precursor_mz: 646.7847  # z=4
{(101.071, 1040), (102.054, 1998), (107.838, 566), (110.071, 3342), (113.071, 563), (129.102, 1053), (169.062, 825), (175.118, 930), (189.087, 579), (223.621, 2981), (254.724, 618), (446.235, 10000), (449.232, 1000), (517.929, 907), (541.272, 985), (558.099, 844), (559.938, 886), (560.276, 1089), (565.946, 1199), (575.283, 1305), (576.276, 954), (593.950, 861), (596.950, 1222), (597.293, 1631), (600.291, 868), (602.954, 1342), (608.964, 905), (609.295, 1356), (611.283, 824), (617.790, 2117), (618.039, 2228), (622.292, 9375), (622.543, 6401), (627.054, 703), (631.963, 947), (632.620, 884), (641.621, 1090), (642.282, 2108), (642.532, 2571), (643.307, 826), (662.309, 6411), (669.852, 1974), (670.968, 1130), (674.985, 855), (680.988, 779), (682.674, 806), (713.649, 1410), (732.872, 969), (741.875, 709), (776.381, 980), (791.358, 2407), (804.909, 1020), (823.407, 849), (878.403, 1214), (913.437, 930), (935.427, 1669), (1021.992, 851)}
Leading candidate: TGRPEERAPESKSGS(ph)GSESEPSSR, low; alternatively TGRPEERAPESKS(ph)GSGSESEPSSR, very low; alternatively TGRPEERAPES(ph)KSGSGSESEPSSR, very low
Protein's organism: Homo sapiens
Precursor neutral mass: 2583.110 Da
What each peak is under the best match: y1 (175.118); y4 (446.235); y4++ (223.621); y5 (575.283); y6 (662.309); y7 (791.358); b5 (541.272); b8++ (449.232); b12++ (669.852); b14++ (741.875); b18+++ (641.621); b20+++ (713.649); b11-NH3++ (597.293); b14-H2O++ (732.872); b15-H3PO4++ (776.381); precursor-H3PO4++++ (622.292); precursor-H2O++++ (642.282); precursor-NH3++++ (642.532); imm E (102.054); precursor-H3PO4++++ 13C (622.543)

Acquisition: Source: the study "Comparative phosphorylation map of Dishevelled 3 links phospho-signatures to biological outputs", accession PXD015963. This sample is of Homo sapiens origin. enzyme=trypsin. MS/MS on LTQ Orbitrap Elite, fragmentation by HCD.